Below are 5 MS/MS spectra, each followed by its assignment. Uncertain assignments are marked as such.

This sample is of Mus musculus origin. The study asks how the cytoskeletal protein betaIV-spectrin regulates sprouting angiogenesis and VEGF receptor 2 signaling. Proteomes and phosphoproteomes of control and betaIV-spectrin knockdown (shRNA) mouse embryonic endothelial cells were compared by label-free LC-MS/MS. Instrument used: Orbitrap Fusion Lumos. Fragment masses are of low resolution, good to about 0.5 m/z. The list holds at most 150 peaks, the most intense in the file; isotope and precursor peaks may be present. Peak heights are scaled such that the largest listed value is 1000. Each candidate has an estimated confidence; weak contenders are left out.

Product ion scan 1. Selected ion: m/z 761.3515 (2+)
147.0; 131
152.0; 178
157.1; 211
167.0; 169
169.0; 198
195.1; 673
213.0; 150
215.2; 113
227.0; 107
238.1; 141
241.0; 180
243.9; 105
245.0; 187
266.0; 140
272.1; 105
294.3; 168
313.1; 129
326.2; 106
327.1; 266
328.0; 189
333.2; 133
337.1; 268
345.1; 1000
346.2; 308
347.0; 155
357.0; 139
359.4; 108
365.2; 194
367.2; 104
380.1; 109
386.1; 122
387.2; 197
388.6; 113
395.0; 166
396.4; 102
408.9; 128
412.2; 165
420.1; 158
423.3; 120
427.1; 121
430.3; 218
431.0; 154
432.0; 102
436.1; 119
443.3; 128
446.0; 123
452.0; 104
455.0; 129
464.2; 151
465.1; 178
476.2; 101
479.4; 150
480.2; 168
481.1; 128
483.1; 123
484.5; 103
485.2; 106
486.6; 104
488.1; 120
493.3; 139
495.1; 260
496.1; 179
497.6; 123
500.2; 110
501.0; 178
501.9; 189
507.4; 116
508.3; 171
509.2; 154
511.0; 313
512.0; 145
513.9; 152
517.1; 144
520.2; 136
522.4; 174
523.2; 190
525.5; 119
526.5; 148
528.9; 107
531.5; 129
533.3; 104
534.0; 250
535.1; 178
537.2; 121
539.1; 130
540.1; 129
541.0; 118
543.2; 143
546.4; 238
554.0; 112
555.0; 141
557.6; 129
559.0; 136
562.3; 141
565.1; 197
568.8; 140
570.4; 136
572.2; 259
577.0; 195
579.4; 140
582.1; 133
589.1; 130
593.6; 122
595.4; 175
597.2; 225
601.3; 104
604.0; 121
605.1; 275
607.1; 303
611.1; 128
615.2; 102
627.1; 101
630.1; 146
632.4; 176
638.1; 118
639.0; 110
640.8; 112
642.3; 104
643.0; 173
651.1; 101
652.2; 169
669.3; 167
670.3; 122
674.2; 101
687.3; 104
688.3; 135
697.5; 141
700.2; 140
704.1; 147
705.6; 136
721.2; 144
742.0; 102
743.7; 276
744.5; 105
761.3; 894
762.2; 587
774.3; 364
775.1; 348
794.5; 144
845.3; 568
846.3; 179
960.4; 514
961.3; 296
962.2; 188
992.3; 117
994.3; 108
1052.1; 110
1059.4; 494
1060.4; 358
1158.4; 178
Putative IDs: unassigned

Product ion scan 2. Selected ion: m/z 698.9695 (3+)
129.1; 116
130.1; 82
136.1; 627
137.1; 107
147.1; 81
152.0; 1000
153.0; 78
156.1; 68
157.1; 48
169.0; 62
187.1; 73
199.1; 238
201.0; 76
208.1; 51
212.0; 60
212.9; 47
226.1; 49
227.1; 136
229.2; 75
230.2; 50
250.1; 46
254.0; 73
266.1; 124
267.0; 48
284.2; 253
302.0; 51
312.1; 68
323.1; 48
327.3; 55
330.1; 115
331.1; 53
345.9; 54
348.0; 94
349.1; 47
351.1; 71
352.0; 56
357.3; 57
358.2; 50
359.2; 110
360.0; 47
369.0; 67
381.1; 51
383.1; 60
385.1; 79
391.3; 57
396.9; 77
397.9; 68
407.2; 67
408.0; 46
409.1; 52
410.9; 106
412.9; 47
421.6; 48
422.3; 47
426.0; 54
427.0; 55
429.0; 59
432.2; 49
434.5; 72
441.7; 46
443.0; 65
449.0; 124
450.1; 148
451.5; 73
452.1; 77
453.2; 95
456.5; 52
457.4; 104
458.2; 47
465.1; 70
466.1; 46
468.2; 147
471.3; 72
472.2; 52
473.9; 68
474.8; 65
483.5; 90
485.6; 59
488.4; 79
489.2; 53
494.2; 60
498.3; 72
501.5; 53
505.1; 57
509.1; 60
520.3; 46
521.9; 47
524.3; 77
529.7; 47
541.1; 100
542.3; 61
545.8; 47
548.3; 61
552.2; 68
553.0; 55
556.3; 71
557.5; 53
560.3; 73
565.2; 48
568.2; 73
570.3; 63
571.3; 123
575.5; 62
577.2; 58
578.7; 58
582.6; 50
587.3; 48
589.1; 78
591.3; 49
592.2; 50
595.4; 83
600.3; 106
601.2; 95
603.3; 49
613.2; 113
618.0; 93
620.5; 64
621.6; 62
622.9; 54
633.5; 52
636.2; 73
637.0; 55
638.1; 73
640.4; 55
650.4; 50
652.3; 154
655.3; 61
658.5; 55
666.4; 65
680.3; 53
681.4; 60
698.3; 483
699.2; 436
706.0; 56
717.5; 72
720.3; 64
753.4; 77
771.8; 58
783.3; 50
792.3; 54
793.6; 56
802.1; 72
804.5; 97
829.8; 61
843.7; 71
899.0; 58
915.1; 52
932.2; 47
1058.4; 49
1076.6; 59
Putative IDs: unassigned

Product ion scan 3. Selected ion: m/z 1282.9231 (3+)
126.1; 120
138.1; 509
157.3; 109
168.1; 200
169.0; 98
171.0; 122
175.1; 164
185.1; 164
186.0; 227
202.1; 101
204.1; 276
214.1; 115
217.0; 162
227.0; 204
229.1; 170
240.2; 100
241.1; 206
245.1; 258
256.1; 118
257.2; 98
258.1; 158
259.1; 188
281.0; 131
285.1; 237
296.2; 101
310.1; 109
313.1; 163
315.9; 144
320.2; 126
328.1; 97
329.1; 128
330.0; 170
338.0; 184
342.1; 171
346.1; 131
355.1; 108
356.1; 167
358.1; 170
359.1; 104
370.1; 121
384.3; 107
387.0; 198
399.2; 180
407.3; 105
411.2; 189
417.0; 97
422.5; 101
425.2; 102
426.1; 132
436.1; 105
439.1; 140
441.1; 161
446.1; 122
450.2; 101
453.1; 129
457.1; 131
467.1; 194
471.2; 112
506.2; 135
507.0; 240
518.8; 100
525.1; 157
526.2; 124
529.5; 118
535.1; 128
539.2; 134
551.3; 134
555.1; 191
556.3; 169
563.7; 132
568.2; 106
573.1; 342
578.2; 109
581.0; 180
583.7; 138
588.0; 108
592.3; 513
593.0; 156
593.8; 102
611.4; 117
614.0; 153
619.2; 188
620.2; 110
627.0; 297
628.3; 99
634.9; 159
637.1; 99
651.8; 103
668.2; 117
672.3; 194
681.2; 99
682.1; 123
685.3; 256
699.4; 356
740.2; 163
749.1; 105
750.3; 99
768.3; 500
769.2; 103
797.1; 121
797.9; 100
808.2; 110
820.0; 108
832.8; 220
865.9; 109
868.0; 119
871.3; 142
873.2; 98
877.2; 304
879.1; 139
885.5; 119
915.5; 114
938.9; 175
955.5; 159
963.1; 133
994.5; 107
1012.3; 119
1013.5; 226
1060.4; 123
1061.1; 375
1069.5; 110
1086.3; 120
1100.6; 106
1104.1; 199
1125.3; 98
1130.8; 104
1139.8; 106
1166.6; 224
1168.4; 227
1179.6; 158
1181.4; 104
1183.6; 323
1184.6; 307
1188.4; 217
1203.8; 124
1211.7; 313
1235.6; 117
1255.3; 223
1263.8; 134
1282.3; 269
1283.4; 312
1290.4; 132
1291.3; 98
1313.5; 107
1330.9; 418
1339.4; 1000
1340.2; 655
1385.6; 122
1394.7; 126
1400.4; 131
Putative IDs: unknown

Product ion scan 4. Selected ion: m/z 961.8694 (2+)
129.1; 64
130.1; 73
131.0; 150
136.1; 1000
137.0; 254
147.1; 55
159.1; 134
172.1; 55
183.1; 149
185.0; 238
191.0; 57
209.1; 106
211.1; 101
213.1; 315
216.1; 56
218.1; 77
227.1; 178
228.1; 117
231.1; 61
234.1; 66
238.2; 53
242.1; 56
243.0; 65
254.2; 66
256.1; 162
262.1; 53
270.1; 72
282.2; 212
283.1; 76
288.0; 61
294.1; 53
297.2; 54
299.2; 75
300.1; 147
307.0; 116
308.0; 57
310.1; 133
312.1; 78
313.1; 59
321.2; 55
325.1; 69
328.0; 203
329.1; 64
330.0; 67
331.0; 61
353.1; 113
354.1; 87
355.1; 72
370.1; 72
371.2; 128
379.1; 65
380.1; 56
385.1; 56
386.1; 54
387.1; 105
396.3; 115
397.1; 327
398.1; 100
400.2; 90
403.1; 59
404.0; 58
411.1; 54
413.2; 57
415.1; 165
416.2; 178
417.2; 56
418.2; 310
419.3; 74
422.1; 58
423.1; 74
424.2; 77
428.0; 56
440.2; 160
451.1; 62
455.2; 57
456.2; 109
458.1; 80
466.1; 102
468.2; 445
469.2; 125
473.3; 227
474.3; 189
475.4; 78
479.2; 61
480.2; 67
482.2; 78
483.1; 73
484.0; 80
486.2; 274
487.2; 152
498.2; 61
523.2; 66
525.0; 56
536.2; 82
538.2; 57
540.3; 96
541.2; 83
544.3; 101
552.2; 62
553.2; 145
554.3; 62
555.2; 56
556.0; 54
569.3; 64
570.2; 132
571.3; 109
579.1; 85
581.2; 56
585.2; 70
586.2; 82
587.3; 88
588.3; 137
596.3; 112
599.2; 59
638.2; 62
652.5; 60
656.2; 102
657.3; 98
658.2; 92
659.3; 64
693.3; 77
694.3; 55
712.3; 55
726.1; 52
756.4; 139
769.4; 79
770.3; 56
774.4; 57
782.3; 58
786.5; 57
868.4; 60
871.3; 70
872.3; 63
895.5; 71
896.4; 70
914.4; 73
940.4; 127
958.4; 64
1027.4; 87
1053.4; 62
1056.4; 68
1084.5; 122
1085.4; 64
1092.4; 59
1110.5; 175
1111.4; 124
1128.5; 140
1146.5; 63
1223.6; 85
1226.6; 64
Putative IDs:
#1 DPDSALGIS[+79.9663]DGETS[+79.9663]PSSK (85%)
#2 DPDSALGIS[+79.9663]DGETSPS[+79.9663]SK (5%)
Modified residues: phosphorylation on S9 and phosphorylation on S14 | Calculated monoisotopic mass: 1921.7231 Da | Intensity explained: 27% | Protein match: Cordon-bleu protein-like 1 (Cobll1, Q3UMF0)
Peak assignments, assuming the first:
m/z 129.1: y1-H2O+
m/z 130.1: y1-NH3+
m/z 147.1: y1+
m/z 185.0: a2+
m/z 213.1: b2+
m/z 216.1: y2-H2O+
m/z 234.1: y2+
m/z 300.1: a3+
m/z 310.1: b3-H2O+
m/z 321.2: y3+
m/z 328.0: b3+
m/z 387.1: a4+
m/z 397.1: b4-H2O+
m/z 398.1: b4-H2O+ iso1
m/z 400.2: y4-H2O+
m/z 415.1: b4+
m/z 418.2: y4+
m/z 419.3: y4+ iso1
m/z 468.2: b5-H2O+
m/z 469.2: b5-H2O+ iso1
m/z 486.2: b5+
m/z 581.2: b6-H2O+
m/z 588.3: y6-H3PO4+
m/z 599.2: b6+
m/z 638.2: b7-H2O+
m/z 656.2: b7+
m/z 769.4: b8+
m/z 774.4: y8-H3PO4+
m/z 872.3: y8+
m/z 1056.4: y10-H3PO4+

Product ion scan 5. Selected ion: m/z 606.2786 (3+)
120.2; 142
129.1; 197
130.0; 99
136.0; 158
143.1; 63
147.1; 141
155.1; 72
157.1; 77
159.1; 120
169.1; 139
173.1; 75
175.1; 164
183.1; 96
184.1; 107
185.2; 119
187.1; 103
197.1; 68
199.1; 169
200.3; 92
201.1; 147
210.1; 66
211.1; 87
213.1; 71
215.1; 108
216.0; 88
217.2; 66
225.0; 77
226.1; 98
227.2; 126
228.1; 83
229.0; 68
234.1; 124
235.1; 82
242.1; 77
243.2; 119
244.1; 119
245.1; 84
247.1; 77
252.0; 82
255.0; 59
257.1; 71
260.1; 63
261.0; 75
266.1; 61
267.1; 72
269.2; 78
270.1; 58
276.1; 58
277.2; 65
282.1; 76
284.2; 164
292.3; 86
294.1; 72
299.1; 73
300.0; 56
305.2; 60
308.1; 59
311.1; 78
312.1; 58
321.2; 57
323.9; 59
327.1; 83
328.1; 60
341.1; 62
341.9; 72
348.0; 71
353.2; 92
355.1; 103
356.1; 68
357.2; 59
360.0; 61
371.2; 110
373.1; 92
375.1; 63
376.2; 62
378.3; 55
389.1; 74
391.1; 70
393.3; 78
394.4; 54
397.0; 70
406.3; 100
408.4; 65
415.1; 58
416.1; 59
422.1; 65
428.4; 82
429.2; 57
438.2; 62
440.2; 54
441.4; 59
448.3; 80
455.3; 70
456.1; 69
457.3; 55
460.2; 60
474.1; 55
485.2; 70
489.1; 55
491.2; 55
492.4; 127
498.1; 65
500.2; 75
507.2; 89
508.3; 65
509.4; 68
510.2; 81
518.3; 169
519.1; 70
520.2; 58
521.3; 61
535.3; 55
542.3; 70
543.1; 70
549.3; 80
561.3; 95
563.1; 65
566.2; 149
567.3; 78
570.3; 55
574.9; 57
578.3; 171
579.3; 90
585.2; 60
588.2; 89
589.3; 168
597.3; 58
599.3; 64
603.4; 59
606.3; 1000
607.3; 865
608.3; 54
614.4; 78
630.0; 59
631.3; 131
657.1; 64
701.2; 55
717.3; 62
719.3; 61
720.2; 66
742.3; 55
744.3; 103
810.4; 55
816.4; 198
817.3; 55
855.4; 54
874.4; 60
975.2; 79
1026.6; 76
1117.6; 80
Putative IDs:
#1 ST[+79.9663]GVFQDEELLFSHK (60%)
#2 S[+79.9663]TGVFQDEELLFSHK (35%)
Protein match: WASH complex subunit 2 (Washc2, Q6PGL7)
Peak assignments, assuming the first:
m/z 120.2: imm(F)
m/z 147.1: y1+
m/z 284.2: y2+
m/z 371.2: y3+
m/z 408.4: b7++
m/z 416.1: y10+++
m/z 518.3: y4+
m/z 519.1: y4+ iso1
m/z 631.3: y5+
m/z 1117.6: y9+